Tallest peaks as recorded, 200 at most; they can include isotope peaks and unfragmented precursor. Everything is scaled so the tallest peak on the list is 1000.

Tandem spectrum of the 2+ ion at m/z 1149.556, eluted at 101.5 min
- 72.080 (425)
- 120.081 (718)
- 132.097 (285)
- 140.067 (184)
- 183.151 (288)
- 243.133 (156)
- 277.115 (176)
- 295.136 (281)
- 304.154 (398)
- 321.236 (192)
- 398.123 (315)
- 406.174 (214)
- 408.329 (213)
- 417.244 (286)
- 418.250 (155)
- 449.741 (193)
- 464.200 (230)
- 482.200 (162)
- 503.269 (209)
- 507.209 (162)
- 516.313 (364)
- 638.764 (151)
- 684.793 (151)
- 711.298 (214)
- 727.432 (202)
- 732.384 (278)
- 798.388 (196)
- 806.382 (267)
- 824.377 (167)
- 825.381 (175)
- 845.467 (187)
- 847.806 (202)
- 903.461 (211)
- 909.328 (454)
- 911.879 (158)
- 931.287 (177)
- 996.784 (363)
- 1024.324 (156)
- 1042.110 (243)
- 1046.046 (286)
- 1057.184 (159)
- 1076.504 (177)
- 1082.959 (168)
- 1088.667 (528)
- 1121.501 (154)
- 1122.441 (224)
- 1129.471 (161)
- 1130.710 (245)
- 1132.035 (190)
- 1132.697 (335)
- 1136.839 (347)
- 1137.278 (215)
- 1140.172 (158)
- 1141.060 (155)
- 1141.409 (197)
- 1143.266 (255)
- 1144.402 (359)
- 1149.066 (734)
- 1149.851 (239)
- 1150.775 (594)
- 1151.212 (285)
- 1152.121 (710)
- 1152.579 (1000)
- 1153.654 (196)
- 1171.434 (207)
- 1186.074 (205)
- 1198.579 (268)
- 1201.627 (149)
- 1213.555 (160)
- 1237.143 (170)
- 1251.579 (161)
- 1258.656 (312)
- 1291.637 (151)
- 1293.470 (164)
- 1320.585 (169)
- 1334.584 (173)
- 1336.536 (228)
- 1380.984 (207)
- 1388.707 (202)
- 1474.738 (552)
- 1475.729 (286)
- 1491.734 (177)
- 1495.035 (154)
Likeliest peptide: EGFFETLSEGINELTDVIER [0.90]
Elemental formula: C101H156N24O37
Calculated monoisotopic mass: 2297.1063 Da
Backbone bonds with an ion: 8 of 19
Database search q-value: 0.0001
Protein match: Methyl-accepting chemotaxis sensory transducer with Pas/Pac sensor (MEALZ_2872, G4T0E6)
Species: Methylotuvimicrobium alcaliphilum
Neutral mass: 2297.097 Da
Order taken from the database: E1-T6, S8-E9, I11-E13, T15-D16, I18-R20
Identified fragments:
mz,ion
72.080,V immonium
120.081,F immonium
417.244,y3
418.250,y3 isotope
516.313,y4
711.298,b6
732.384,y6
824.377,b7
825.381,b7 isotope
845.467,y7
1201.627,y10
1258.656,y11
1474.738,y13
1475.729,y13 isotope

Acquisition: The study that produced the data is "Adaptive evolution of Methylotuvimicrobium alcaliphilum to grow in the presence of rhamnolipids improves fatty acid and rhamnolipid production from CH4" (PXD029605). The sample derives from Methylotuvimicrobium alcaliphilum 20Z. Experimental condition: material: cells; medium: Pi medium with methane. The proteins had been digested by trypsin. Instrument | 6550 iFunnel Q-TOF LC/MS.